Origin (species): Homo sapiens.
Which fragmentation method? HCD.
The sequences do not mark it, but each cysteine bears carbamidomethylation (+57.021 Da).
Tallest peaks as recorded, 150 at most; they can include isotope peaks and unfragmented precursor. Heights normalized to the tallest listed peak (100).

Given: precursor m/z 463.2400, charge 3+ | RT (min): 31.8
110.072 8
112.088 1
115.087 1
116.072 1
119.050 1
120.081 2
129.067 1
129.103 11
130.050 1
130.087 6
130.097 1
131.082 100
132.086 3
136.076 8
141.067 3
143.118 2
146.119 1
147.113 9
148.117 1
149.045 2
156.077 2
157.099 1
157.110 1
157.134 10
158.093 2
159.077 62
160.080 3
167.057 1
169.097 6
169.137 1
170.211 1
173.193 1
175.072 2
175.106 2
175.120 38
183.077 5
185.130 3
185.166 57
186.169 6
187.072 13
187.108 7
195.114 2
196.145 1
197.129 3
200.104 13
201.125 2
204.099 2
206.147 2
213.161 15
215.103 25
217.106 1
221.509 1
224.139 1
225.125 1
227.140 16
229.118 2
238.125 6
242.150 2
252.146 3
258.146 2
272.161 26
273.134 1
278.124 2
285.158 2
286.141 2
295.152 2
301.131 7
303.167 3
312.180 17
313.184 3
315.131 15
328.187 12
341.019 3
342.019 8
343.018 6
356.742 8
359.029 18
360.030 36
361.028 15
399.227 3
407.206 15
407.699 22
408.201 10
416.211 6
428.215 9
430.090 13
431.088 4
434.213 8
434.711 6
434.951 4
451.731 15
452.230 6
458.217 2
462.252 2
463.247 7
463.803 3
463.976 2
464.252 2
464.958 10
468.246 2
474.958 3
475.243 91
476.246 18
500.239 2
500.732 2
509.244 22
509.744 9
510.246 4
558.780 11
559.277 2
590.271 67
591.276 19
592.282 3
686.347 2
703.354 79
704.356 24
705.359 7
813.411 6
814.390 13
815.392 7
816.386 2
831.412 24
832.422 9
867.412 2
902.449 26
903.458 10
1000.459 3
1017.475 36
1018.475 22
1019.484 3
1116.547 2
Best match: SALVDAQLDYHR
Match confidence: confident
Modified residues: none; Calculated monoisotopic mass: 1386.6892 Da; Error: +6.5 ppm; From protein: Endophilin-A2 (SH3GL1, Q99961); Protein positions: 216-227; Organism: Homo sapiens; Residues the ladder does not order: S1-A2
Peaks accounted for: 131.082 = a(2); 475.243 = y(3); 703.354 = y(5); 590.271 = y(4); 159.077 = b(2); 185.166 = int(LV-28); 175.120 = y(1); 1017.475 = y(8); 272.161 = b(3); 902.449 = y(7); 215.103 = int(VD); 704.356 = y(5) 13C; 831.412 = y(6); 509.244 = y(8)^2; 1018.475 = y(8) 13C; 407.699 = y(6)-17^2; 591.276 = y(4) 13C; 476.246 = y(3) 13C; 312.180 = y(2); 451.731 = y(7)^2; 315.131 = int(DAQ); 213.161 = int(LV); 407.206 = y(6)-18^2; 200.104 = int(AQ); 187.072 = int(DA); 814.390 = y(6)-17; 328.187 = int(LVD); 558.780 = y(9)^2; 903.458 = y(7) 13C; 408.201 = y(6)-17^2 13C; 157.134 = int(AL-28); 509.744 = y(8)^2 13C; 832.422 = y(6) 13C; 428.215 = int(DAQL); 136.076 = imm(Y); 110.072 = imm(H); 187.108 = int(VD-28); 301.131 = int(YH); 815.392 = y(6)-17 13C; 705.359 = y(5) 13C2; 238.125 = y(3)^2; 452.230 = y(7)^2 13C; 416.211 = y(6)^2; 813.411 = y(6)-18; 186.169 = int(LV-28) 13C; 510.246 = y(8)^2 13C2; 141.067 = b(2)-18; 1000.459 = y(8)-17; 160.080 = b(2) 13C; 1019.484 = y(8) 13C2; 313.184 = y(2) 13C; 185.130 = int(AL); 132.086 = a(2) 13C; 399.227 = int(ALVD); 592.282 = y(4) 13C2; 286.141 = int(VDA); 201.125 = int(LD-28); 158.093 = y(1)-17; 229.118 = int(LD); 1116.547 = y(9); 500.732 = y(8)-17^2; 559.277 = y(9)^2 13C; 458.217 = y(3)-17; 468.246 = b(5)-18; 500.239 = y(8)-18^2; 295.152 = y(2)-17; 242.150 = int(QL); 157.110 = y(1)-18; 273.134 = int(YH-28); 112.088 = imm(R-17)